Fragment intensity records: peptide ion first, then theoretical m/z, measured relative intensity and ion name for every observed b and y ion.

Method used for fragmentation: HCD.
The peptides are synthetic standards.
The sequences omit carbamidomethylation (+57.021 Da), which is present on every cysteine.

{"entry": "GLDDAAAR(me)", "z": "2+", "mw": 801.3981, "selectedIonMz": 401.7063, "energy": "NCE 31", "m_z": [171.113,189.135,260.172,286.140,331.209,402.246,517.273,614.278,632.300], "intensity": [270,200,80,50,210,530,400,70,1000], "annotation": ["b2","y1","y2","b3","y3","y4","y5","b7","y6"]}

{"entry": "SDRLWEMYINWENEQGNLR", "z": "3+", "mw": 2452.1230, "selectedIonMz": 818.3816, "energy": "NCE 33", "m_z": [175.119,288.203,359.167,394.190,402.246,459.267,459.711,472.251,541.242,573.270,587.326,597.784,658.331,716.369,747.845,787.373,830.411,918.414,959.454,1081.477,1083.471,1145.533,1194.561,1259.576,1308.604,1372.660,1494.683], "intensity": [210,110,70,20,70,390,90,50,90,30,420,10,130,320,70,430,1000,540,720,690,100,320,270,320,380,50,20], "annotation": ["y1","y2","b3","b6^2","y3","y4","b7^2","b4","b8^2","y9^2","y5","b9^2","b5","y6","b11^2","b6","y7","b7","y8","b8","b17^2","y9","b9","y10","b10","y11","b11"]}

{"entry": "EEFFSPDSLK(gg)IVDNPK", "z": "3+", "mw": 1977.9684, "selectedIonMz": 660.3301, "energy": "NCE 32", "m_z": [147.113,244.166,259.092,358.208,406.161,464.267,473.235,520.809,564.325,572.304,621.838,670.364,685.388,713.880,787.415,860.949,927.526,1040.610,1127.642,1242.669,1339.722,1426.754], "intensity": [40,300,310,190,60,110,260,50,50,460,40,1000,630,450,60,30,310,70,140,90,90,30], "annotation": ["y1","y2","b2","y3","b3","y7^2","y4","y8^2","y9^2","y5","y10^2","y11^2","y6","y12^2","y13^2","y14^2","y7","y8","y9","y10","y11","y12"]}

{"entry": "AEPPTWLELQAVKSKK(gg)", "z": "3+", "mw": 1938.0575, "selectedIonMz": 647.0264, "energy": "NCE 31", "m_z": [201.087,261.156,302.692,352.227,389.251,476.283,508.317,572.838,604.378,629.380,703.446,722.420,772.943,774.483,821.470,869.996,902.542,1015.626], "intensity": [185,148,37,74,74,148,74,74,185,111,111,185,185,148,556,1000,74,37], "annotation": ["b2","y1","y4^2","y5^2","y2","y3","y8^2","y9^2","y4","y10^2","y5","y11^2","y12^2","y6","y13^2","y14^2","y7","y8"]}

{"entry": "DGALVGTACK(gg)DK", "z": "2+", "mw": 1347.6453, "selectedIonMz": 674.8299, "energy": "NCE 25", "m_z": [147.113,173.056,244.093,262.140,357.177,456.245,496.745,504.278,513.267,553.287,588.806,614.314,617.316,664.308,735.345,836.393,893.415,992.483,1087.520,1105.567,1202.547], "intensity": [10,40,360,10,400,170,50,10,20,80,20,20,10,70,80,110,1000,450,10,50,10], "annotation": ["y1","b2","b3","y2","b4","b5","y8^2","y3","b6","y9^2","y10^2","b7","y11^2","y4","y5","y6","y7","y8","b10","y9","b11"]}

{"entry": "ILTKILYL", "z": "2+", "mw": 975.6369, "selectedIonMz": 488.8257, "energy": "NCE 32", "m_z": [132.102,227.175,295.165,325.218,328.223,408.249,456.318,521.333,569.402,649.428,682.486,750.476,845.549,863.560], "intensity": [610,610,590,240,80,70,1000,50,650,140,390,920,230,250], "annotation": ["y1","b2","y2","y5^2","b3","y3","b4","y4","b5","y5","b6","y6","b7","y7"]}